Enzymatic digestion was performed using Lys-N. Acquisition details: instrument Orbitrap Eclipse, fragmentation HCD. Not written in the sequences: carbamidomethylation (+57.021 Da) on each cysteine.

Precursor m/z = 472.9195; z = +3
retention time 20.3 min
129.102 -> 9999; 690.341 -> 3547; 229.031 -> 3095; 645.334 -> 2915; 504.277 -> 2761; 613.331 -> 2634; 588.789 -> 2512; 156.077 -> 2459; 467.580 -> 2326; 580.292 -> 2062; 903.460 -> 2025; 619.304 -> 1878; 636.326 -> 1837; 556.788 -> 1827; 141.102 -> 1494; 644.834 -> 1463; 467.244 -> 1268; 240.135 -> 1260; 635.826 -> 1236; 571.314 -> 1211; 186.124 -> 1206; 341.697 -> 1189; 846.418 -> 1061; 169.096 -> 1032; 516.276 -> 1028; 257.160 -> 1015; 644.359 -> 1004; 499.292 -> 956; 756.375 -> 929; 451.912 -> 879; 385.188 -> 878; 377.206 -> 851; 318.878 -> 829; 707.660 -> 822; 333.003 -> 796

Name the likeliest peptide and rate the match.
KEAGKGGVADSREL
Estimated probability: 99%
Other contenders: none found

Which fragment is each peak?
b(2)-H2O at 240.135; int AGK at 257.160; p-NH3(3+) at 467.244; y(4) at 504.277; y(10)(2+) at 516.276; b(6) at 571.314; y(5) at 619.304; y(13)-H2O(2+) at 635.826; y(13)-NH3(2+) at 636.326; y(13)(2+) at 644.834; y(6) at 690.341; y(8) at 846.418; y(9) at 903.460

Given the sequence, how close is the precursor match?
-0.1 ppm, based on a calculated m/z of 472.9196.

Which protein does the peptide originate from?
Choline transporter-like protein 1 (SLC44A1, Q8WWI5), residues 634 to 647.